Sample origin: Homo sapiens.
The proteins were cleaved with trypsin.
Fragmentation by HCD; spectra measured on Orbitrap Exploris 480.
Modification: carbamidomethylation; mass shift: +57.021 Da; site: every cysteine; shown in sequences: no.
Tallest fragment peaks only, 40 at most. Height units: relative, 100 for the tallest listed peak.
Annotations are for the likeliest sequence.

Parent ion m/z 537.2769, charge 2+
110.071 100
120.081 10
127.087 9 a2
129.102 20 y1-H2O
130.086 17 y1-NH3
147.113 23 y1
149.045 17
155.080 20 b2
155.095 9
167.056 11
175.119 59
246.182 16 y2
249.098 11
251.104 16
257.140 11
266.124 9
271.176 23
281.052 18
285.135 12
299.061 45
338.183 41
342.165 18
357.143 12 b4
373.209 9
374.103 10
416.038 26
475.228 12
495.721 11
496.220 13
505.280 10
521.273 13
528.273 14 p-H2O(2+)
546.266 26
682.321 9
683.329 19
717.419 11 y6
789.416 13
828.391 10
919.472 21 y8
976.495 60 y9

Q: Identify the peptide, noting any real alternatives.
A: PGSDTLQEVK
Assignment confidence: near certain
Lower-ranked matches: -

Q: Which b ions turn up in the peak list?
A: b2 and b4.

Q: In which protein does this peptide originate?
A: Chymase (CMA1, P23946), residues 157 to 166.

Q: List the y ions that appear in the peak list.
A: y1, y2, y6, y8 and y9.

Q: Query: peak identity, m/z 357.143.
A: Ion: b4. m/z: 357.143. Corresponds to the first 4 residues (PGSD), charge 1+.